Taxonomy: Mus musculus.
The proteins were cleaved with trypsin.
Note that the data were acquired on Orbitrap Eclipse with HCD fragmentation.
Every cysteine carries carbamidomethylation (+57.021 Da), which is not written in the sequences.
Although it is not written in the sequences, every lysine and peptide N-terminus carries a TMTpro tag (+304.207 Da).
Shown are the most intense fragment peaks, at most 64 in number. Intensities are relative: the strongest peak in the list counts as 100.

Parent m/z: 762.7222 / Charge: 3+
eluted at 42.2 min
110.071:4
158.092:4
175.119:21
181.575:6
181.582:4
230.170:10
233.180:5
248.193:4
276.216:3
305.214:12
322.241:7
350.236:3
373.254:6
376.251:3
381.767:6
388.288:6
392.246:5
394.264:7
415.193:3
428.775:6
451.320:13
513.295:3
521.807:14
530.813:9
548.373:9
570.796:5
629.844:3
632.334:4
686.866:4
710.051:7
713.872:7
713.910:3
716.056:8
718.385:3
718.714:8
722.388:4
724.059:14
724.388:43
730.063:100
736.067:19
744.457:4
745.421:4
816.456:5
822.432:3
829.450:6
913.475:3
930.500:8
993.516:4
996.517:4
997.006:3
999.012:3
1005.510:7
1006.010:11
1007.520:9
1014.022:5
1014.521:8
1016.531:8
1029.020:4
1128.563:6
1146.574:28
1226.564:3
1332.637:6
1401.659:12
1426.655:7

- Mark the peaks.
  158.09 y1-NH3, 175.12 y1, 305.21 whole tag, 394.26 b4^2, 415.19 y3-NH3, 428.78 b5-H3PO4^2, 521.81 b7-H3PO4^2, 570.80 b7^2, 629.84 b9-H3PO4^2, 632.33 y5, 686.87 b10-H3PO4^2, 722.39 b11-H3PO4^2, 730.06 precursor-H3PO4^3, 745.42 y6, 816.46 y7, 829.45 b13-H3PO4^2, 913.48 y8-NH3, 930.50 y8, 1128.56 y10-H2O, 1146.57 y10, 1332.64 y12, 1401.66 y13-H3PO4

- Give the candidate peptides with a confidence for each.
  GRLRS(+79.97)ADSENALTVQER
Confidence: confident

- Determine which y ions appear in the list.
  y1, y5, y6, y7, y8, y10 and y12.